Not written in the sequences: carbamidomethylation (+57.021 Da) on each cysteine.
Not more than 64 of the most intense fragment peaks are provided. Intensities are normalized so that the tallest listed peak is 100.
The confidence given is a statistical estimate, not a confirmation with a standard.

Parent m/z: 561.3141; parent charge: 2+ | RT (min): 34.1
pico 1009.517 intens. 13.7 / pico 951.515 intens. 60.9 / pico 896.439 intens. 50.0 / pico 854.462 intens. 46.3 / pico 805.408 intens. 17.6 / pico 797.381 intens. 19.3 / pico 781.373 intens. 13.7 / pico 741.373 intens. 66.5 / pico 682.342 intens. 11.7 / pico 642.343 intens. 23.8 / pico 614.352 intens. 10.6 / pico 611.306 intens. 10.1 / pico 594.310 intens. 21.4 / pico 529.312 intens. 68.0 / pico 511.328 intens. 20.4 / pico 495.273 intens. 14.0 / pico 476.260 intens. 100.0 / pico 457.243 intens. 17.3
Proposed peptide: AVPLFHFYK (0.99)
Modified residues: none
Chemical formula: C58H80N12O11
Calculated monoisotopic mass: 1120.6070 Da
Precursor error: +6.0 ppm
Share of listed intensity explained: 63%
Bond coverage: 5 of 8
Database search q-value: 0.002
Order taken from the database: A1-V2, F7-K9
Interpreted peaks: y3+ = 457.243, y4+ = 594.310, y5+ = 741.373, y6+ = 854.462, y7+ = 951.515, y7++ = 476.260, internal-PLFH = 495.273, internal-PLFHF = 642.343, internal-PLFHFY = 805.408

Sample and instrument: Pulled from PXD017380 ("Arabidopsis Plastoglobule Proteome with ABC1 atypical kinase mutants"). Derived from Arabidopsis thaliana. The sample: strain: Col-0; time: 2.5 weeks growth; medium: soil, 16 hour photoperiod. enzyme=trypsin. Source instrument: Q Exactive.